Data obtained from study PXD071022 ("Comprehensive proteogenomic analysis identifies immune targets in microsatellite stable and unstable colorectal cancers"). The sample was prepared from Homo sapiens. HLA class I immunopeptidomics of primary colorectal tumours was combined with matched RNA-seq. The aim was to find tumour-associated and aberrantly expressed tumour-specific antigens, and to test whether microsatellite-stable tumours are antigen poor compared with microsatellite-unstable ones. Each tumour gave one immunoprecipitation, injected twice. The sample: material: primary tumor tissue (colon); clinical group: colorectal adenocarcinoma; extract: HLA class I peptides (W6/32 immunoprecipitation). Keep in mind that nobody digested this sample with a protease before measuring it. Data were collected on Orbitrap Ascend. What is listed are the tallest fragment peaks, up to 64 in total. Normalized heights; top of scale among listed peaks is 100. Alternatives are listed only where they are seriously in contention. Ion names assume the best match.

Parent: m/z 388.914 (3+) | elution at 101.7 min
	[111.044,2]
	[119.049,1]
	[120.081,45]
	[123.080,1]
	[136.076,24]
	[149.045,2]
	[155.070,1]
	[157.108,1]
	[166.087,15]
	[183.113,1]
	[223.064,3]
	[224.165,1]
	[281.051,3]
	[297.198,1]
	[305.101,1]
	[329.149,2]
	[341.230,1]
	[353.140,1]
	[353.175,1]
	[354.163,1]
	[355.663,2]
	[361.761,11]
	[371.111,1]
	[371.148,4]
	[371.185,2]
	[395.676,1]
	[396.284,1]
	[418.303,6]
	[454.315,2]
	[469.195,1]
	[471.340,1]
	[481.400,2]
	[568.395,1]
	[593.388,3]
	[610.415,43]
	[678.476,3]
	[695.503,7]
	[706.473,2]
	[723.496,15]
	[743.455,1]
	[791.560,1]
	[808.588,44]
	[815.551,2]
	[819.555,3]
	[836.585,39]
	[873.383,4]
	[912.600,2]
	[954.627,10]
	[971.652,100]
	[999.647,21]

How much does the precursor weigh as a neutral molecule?
From (m/z − 1.00728) × 3 we get 1163.720 Da.

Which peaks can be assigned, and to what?
166.087 = y1 +F, 329.149 = y2 +Y, 341.230 = b3 +RAI, 454.315 = b4 +L, 610.415 = b5 +R, 723.496 = b6 +I, 836.585 = b7 +I, 999.647 = b8 +Y, 593.388 = b5-NH3, 297.198 = b5-NH3++, 706.473 = b6-NH3, 819.555 = b7-NH3, 695.503 = a6, 808.588 = a7, 971.652 = a8, 120.081 = Imm-F, 136.076 = Imm-Y

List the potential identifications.
RAILRIIYF
Match probability: 99%